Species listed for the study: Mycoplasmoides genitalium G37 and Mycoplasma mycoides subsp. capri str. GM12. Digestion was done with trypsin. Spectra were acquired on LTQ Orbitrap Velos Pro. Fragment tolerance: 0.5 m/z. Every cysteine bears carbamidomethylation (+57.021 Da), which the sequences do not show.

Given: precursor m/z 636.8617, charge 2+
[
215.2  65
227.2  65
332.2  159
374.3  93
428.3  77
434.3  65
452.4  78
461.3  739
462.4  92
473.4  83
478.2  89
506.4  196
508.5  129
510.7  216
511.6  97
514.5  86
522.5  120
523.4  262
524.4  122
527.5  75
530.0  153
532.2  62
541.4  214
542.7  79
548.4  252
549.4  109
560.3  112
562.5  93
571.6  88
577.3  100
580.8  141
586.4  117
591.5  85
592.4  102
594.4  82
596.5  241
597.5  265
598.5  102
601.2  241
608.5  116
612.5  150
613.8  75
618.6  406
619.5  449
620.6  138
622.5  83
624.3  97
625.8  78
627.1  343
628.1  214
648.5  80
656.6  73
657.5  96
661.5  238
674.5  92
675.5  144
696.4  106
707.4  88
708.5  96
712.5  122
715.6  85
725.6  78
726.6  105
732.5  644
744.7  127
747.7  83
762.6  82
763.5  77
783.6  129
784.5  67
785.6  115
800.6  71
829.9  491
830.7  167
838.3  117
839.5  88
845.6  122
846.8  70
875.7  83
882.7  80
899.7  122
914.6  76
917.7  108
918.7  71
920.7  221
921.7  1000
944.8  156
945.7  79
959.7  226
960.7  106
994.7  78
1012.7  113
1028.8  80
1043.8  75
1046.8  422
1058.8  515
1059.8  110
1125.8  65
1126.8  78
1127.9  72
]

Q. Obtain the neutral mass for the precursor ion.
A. 1271.709 Da, where the mass equals 2 times (m/z − 1.00728).

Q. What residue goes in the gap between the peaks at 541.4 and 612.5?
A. The two peaks differ by 71.1; this matches alanine (A), residue mass 71.0.

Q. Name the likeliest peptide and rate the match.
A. TIVNLAINSAEK 0.99

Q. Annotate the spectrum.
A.
y4 434.3
y5 548.4
y6 661.5
y7 732.5
y8 845.6
y9 959.7
y10 1058.8
y10^2+ 530.0
y11^2+ 586.4
b2 215.2
b4 428.3
b5 541.4
b6 612.5
b7 725.6
b11 1126.8
b5-18 523.4
b6-18 594.4
y5 iso1 549.4
y8 iso1 846.8
y9 iso1 960.7
y10 iso1 1059.8

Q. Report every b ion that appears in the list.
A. b2, b4, b5, b6, b7 and b11.

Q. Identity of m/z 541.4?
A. m/z: 541.4 | Ion: b5 | Description: the first 5 residues (TIVNL), charge 1+

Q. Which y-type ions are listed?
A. y4, y5, y6, y7, y8, y9, y10 and y11.

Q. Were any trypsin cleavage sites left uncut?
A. Zero.